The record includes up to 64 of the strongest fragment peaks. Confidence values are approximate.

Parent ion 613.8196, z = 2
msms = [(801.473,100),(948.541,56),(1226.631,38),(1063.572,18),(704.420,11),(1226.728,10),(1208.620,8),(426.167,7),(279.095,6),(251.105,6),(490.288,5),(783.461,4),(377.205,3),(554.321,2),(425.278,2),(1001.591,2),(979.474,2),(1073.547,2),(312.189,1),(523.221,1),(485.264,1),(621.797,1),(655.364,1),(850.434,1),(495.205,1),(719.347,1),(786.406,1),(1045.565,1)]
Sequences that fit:
* YDFPK[+86.0368]LETK (confidence 90%)
Modifications: hydroxyisobutyrylation on K5; Elemental formula: C58H87N11O18; Calculated monoisotopic mass: 1225.6231 Da; Precursor error: +1.3 ppm; Bonds covered: 7 of 8; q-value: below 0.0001; Residues the ladder does not order: T8-K9
Peak annotations:
377.205  y3 +ETK
490.288  y4 +L
704.420  y5 +K[+86.0368]
801.473  y6 +P
948.541  y7 +F
1063.572  y8 +D
279.095  b2 +YD
426.167  b3 +F
523.221  b4 +P
850.434  b6 +K[+86.0368]L
979.474  b7 +E
783.461  y6-H2O
1045.565  y8-H2O
719.347  b5-H2O
251.105  a2
1226.631  precursor
425.278  internal-PK[+86.0368]L
554.321  internal-PK[+86.0368]LE
655.364  internal-PK[+86.0368]LET

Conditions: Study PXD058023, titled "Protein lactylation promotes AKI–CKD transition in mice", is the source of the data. The sample was sourced from Mus musculus. The sample: material: kidney. Digestion protease: trypsin. Run on timsTOF Pro. Peaks come from MaxQuant's processed lists, in which most multiply charged fragments are given as 1+.